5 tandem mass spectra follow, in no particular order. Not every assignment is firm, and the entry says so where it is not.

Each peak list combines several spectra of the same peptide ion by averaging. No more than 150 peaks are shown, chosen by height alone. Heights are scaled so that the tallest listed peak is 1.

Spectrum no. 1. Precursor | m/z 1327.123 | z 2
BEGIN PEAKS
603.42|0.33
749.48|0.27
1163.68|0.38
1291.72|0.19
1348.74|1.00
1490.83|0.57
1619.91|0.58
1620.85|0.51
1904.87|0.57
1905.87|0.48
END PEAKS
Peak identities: 603.42 y5, 749.48 b6, 1163.68 y10 or b10, 1291.72 y11, 1348.74 y12, 1490.83 y14, 1619.91 y15, 1620.85 y15 iso1, 1904.87 y18, 1905.87 y18 iso1
Peptide call: WSYVNVGEVEAAGQNGEMEIAMLR, 0.90
Backbone bonds with an ion: 6 of 23
Residues whose order the peaks leave open: W1-V6, G7-V9, Q14-E19, I20-R24

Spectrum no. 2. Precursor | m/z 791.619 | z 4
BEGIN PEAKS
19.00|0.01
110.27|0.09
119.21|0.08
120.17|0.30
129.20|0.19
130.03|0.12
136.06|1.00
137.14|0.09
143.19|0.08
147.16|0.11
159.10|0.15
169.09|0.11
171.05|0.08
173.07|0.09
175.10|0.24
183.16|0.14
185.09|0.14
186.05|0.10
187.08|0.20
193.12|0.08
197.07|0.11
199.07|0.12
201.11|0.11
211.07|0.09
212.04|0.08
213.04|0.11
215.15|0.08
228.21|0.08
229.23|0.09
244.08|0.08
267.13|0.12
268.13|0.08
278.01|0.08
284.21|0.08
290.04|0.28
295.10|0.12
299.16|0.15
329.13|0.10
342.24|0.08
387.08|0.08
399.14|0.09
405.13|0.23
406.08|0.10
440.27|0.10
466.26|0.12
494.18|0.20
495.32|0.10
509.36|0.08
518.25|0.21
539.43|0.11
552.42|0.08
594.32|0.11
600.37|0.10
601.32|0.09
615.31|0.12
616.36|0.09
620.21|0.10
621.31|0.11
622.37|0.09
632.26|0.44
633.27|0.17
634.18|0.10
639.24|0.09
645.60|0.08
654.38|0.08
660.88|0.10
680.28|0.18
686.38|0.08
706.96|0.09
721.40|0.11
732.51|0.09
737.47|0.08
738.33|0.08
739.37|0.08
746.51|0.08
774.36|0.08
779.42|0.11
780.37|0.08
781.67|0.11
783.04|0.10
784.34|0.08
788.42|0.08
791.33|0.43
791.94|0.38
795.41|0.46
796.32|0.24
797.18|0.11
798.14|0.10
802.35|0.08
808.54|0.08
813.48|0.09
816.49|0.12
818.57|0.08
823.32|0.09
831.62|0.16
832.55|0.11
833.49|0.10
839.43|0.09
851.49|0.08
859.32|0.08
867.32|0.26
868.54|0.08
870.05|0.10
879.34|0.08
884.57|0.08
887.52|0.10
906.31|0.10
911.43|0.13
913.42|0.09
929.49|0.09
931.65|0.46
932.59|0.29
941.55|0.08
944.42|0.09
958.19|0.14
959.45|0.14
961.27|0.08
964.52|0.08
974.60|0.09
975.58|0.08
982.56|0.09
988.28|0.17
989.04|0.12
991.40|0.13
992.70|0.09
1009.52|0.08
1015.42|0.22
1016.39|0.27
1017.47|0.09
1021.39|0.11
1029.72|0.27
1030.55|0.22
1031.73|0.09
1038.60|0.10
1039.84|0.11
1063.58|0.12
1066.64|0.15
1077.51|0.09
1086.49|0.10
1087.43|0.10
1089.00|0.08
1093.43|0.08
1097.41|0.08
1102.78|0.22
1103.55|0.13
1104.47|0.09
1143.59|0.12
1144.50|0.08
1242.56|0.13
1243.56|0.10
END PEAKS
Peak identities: 136.06 imm. Y, 159.10 imm. W, 169.09 b2-H2O, 175.10 y1, 187.08 b2, 244.08 b3, 290.04 y2, 405.13 y3, 494.18 b5, 518.25 y4, 633.27 y5, 680.28 b6, 931.65 b16++, 959.45 y7, 961.27 y17++, 1016.39 y8, 1017.47 y8 iso1, 1087.43 y9, 1242.56 y21++
Peptide call: VSGIHWWYN[+0.9840]VPNHAAELTAGYYN[+0.9840]LDDR, 0.35; alternatively VSGIHWWYNVPN[+0.9840]HAAELTAGYYN[+0.9840]LDDR, 0.30; alternatively VSGIHWWYN[+0.9840]VPN[+0.9840]HAAELTAGYYNLDDR, 0.30

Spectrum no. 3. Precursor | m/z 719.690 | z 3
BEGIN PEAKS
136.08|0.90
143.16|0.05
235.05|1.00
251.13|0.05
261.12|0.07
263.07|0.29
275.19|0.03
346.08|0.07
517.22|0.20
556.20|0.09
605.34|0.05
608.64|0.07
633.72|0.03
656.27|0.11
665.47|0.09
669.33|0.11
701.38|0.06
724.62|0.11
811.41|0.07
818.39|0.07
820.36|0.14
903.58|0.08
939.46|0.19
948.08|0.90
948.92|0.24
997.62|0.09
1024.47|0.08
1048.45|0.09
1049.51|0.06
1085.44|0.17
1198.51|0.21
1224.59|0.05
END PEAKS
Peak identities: 136.08 imm. Y, 235.05 a2, 263.07 b2, 517.22 y4, 556.20 b11-H2O++, 608.64 y17+++, 656.27 y12++, 669.33 b13++, 701.38 y6-H2O, 724.62 y13++, 820.36 y7, 903.58 y17-H2O++, 948.08 y18++, 997.62 y19++, 1085.44 y10, 1198.51 y11
Peptide call: YVAGNGFHIIGAHTDSPC[+57.0215]LK, 0.90
Backbone bonds with an ion: 9 of 19
Residues whose order the peaks leave open: G4-F7, G11-H13, T14-S16, P17-K20

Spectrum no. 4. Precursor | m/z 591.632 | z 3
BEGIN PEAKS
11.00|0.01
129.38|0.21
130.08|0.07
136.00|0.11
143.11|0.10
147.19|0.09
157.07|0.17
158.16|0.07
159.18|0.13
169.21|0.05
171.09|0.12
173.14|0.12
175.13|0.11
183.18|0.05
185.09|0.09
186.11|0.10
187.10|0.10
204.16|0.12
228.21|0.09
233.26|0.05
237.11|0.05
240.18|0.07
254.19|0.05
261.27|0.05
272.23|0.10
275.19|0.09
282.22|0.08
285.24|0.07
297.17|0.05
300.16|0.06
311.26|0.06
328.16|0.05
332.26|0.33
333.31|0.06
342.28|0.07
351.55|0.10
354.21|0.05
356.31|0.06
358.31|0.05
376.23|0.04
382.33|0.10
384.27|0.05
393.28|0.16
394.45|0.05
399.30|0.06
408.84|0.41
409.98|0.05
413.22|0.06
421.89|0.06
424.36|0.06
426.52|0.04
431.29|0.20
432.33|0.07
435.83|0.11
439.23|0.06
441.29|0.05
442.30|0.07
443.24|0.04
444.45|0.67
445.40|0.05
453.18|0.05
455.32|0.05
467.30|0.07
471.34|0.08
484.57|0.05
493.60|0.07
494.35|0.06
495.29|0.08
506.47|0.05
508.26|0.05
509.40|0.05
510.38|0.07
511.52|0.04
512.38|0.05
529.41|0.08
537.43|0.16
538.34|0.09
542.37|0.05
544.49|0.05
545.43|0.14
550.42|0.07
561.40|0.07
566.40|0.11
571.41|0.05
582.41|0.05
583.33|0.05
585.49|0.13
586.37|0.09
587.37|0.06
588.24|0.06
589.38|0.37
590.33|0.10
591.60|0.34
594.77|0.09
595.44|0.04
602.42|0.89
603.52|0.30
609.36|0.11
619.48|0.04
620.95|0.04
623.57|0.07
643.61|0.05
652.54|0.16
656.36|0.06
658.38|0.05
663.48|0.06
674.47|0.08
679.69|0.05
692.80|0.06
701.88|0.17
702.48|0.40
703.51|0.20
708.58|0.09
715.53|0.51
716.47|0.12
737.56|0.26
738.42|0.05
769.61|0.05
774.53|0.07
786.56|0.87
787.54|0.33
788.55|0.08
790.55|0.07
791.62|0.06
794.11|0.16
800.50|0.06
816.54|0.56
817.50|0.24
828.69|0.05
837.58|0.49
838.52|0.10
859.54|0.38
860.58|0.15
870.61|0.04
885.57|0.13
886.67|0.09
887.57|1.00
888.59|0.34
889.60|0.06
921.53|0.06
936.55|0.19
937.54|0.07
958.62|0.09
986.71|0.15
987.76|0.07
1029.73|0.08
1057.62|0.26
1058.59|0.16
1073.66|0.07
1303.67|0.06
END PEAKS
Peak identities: 159.18 a2, 169.21 b2-H2O, 175.13 y1, 187.10 b2, 272.23 a3, 282.22 b3-H2O, 300.16 b3, 393.28 y3, 394.45 y3 iso1, 508.26 y4, 537.43 y9++, 585.49 b6, 594.77 y10++, 609.36 y5, 652.54 y11++, 701.88 y12++, 708.58 y6, 737.56 y13++, 794.11 y14++, 936.55 y8 or b9, 1073.66 y9, 1303.67 y11
Peptide call: VSLAVDDHVEVTDAFR, 0.90
Backbone bonds with an ion: 11 of 15
Residues whose order the peaks leave open: V1-S2, H8-E10, A14-F15

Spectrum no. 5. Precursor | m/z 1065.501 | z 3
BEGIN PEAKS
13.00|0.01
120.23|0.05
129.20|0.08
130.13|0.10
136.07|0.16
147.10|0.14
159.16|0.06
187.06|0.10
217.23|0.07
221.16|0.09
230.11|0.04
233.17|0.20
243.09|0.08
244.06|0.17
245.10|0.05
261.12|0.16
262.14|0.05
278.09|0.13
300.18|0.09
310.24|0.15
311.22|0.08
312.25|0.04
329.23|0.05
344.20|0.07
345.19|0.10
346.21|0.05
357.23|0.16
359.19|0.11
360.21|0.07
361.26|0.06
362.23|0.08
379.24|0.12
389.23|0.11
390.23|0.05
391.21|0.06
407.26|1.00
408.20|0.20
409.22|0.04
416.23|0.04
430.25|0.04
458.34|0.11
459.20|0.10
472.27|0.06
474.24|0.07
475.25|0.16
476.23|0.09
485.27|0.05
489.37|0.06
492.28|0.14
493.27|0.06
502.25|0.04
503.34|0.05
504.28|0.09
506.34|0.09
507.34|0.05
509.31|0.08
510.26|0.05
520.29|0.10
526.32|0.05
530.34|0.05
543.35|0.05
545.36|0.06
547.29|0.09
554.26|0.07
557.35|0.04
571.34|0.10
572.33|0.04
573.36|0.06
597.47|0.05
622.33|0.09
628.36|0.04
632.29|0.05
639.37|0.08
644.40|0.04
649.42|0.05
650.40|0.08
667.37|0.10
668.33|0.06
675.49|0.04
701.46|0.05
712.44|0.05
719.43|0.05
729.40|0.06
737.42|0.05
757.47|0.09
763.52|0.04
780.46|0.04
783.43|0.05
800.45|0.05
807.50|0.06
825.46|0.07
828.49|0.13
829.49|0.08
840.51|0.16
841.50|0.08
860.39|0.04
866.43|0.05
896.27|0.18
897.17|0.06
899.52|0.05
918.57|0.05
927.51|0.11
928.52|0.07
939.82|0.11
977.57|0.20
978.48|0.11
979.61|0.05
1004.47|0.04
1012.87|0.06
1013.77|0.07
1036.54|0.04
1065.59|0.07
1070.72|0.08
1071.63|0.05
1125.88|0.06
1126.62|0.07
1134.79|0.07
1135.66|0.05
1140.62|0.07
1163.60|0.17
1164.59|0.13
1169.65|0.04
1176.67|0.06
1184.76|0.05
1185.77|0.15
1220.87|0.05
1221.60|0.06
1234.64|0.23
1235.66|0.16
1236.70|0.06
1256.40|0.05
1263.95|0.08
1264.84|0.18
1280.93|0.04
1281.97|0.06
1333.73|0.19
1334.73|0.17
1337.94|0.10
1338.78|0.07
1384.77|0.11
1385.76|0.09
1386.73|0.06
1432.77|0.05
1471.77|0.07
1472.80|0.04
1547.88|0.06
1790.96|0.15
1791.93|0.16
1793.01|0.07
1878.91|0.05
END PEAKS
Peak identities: 120.23 imm. F, 130.13 y1-NH3, 136.07 imm. Y, 147.10 y1, 159.16 imm. W, 221.16 b2, 278.09 b3, 310.24 y2, 379.24 a4, 389.23 b4-H2O or y3-H2O, 407.26 y3, 408.20 y3 iso1, 492.28 a5, 502.25 b5-H2O, 506.34 y4, 520.29 b5, 639.37 a6, 649.42 b6-H2O, 667.37 b6, 757.47 y19+++, 783.43 y6, 807.50 b8-H2O, 825.46 b8, 840.51 y7, 841.50 y7 iso1, 939.82 y16++, 977.57 y8, 978.48 y8 iso1, 1013.77 y17++, 1036.54 b10-H2O, 1163.60 y9, 1164.59 y9 iso1, 1169.65 b11, 1185.77 y20++, 1234.64 y10, 1235.66 y10 iso1, 1263.95 b23++, 1264.84 y22++, 1333.73 y11, 1334.73 y11 iso1, 1432.77 y12, 1547.88 y13, 1878.91 y16
Peptide call: YGGELFSATQDFSPFN[+0.9840]VVAWHGNYVPYK, 0.80; alternatively YGGELFSATQDFSPFNVVAWHGN[+0.9840]YVPYK, 0.10; alternatively YGGELFSATQ[+0.9840]DFSPFNVVAWHGNYVPYK, 0.10

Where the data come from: The sample material stems from Zea mays. Fragmentation: HCD. Expect fragment mass errors of up to 0.5 m/z.